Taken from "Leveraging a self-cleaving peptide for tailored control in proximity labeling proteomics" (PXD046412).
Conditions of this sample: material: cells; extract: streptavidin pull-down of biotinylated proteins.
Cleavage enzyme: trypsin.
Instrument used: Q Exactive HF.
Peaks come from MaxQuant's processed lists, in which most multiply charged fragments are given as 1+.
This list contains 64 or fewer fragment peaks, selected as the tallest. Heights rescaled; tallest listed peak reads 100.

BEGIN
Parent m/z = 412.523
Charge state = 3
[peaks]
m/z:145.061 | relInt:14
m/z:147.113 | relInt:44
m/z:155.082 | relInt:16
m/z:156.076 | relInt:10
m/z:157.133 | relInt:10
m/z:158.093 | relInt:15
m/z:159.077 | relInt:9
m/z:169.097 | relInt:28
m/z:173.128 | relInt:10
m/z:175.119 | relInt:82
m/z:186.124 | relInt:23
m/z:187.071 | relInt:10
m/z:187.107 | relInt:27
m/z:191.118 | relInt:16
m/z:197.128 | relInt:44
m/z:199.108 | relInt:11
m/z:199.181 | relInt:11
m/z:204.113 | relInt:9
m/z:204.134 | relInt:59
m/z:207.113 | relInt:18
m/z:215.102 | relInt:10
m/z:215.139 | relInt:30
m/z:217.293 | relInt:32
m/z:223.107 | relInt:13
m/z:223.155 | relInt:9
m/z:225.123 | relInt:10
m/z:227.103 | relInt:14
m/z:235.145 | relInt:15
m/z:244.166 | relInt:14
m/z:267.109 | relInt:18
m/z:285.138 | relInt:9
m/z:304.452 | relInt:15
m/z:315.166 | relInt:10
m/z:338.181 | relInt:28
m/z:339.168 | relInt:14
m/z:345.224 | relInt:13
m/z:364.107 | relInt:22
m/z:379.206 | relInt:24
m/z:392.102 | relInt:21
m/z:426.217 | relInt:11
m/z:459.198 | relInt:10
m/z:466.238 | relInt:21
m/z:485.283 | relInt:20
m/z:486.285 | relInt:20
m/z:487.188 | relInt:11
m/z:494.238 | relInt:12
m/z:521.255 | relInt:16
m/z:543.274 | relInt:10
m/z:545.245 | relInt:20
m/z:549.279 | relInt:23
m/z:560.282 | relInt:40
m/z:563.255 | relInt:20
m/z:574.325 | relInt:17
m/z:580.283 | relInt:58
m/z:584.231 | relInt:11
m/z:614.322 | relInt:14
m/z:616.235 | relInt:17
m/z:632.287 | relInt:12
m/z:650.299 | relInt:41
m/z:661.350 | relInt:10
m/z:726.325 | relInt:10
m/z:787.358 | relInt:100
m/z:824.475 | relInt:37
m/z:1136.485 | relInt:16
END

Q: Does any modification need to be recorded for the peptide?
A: The answer is no.

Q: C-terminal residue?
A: K, lysine.

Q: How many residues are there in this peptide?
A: 11 residues long.

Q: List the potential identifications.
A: VDSFHESTEGK
Probability: 99%

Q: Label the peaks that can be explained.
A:
147.11: y1+
186.12: y2-H2O+
187.11: a2+
204.13: y2+
215.10: b2+
315.17: y3-H2O+
521.26: y5+
632.29: y6-H2O+
650.30: y6+
787.36: y7+
1136.49: y10+

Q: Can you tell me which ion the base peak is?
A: At m/z 787.358: y7+, corresponding to the last 7 residues (HESTEGK), charge 1+.